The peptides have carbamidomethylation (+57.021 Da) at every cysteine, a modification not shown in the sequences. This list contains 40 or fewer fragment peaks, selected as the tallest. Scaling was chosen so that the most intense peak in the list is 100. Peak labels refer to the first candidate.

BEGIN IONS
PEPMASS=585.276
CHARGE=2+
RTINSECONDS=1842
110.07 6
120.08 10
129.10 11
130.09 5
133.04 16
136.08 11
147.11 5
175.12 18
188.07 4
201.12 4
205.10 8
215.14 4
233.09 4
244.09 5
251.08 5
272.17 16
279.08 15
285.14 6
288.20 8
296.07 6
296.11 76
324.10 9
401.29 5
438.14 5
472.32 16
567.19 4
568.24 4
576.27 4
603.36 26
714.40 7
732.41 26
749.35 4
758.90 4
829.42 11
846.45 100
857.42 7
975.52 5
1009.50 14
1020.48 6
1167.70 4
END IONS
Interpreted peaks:
y1 +R	175.12
y2 +I	288.20
y3 +L	401.29
y4 +A	472.32
y5 +M	603.36
y6 +E	732.41
y7 +N	846.45
y8 +Y	1009.50
b2 +CY	324.10
b3 +N	438.14
b4 +E	567.19
y6-18	714.40
y7-17	829.42
a1	133.04
a2	296.11
parent-18(2+)	576.27
NE internal	244.09
immonium Y	136.08
Best hit: CYNEMALIR
Match confidence: 99%
Modified residues: only the fixed ones; Molecular formula: C49H80N14O15S2; Calculated mass: 1168.5369 Da; Intensity explained: 71%; Organism: Homo sapiens; Residues whose order the peaks leave open: none

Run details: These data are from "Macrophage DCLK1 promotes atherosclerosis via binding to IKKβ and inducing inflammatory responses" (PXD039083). The biological source of the sample is Homo sapiens. Sample conditions: strain: HEK293T; material: cell lysate immunoprecipitate; genotype: Flag-DCLK1 overexpression; extract: co-immunoprecipitation. The proteins were cleaved with trypsin. Spectra from Q Exactive Plus, fragmentation method HCD.